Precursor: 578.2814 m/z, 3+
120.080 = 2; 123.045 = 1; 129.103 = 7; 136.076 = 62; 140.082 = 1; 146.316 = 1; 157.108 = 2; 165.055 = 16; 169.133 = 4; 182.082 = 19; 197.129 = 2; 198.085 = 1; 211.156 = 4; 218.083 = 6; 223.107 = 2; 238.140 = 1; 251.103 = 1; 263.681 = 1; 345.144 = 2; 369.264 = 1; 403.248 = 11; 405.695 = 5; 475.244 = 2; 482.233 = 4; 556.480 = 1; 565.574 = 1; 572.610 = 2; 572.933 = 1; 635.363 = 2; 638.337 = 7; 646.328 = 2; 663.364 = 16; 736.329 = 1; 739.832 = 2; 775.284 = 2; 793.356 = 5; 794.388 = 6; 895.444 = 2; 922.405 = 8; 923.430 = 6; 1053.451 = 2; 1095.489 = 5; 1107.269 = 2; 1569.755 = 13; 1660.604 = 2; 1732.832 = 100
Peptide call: RVFPYMEGDRGSRY (0.99)
Modifications: none
Calculated monoisotopic mass: 1731.8151 Da
Backbone bonds with an ion: 7 of 13
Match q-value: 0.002
Source protein: Histone-lysine N-methyltransferase NSD2 (NSD2, O96028)
Residues: 935-948
Protein's organism: Homo sapiens
Order not fixed by the main ion series: R1-F3, P4-Y5, G8-D9, G11-R13
Fragment ions:
* 120.080 = b2-NH3 2+
* 136.076 = Imm-Y
* 182.082 = y1
* 403.248 = b3
* 405.695 = y7 2+
* 482.233 = y4
* 572.610 = precursor-NH3 3+
* 635.363 = a5
* 638.337 = y5
* 646.328 = b5-NH3
* 663.364 = b5
* 736.329 = y6-NH3
* 793.356 = y7-NH3
* 794.388 = b6
* 895.444 = a7
* 922.405 = y8-NH3
* 923.430 = b7
* 1053.451 = y9-NH3
* 1095.489 = b9

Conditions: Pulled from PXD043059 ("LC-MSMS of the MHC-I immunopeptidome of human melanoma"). This one is from Homo sapiens. Recorded for this sample: extract: MHC class I immunoprecipitated peptides. Digestion enzyme: none used. The peptides were measured on orbitrap.